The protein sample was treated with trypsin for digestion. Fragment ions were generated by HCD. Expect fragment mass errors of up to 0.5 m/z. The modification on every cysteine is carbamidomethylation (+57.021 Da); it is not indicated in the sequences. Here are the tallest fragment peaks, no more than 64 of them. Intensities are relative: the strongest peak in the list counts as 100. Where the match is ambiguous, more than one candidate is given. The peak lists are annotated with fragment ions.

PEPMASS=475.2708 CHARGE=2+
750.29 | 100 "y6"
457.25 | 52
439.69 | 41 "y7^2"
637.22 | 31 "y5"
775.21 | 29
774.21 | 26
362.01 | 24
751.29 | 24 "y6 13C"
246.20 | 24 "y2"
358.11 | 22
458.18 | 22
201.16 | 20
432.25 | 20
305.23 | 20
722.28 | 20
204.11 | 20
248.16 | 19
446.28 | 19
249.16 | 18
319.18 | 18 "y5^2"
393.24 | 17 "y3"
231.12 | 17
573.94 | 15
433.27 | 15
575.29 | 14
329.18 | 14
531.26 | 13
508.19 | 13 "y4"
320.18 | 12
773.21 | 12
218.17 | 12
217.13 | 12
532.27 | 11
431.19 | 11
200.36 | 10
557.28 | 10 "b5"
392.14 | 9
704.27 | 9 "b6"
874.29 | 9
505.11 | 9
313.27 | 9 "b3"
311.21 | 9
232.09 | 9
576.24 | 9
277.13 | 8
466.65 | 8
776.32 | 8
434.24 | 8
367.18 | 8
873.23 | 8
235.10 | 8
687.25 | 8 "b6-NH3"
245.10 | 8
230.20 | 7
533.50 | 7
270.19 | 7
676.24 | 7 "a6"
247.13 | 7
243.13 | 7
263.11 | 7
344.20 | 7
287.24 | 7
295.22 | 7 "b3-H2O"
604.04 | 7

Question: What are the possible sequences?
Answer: AKLEDFVK (99%)

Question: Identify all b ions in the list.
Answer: b3, b5 and b6.

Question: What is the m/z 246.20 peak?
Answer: That's y2 at m/z 246.20, in other words the last 2 residues (VK), charge 1+.

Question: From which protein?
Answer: Uncharacterized protein YvbT (yvbT, O32254), residues 296 to 303.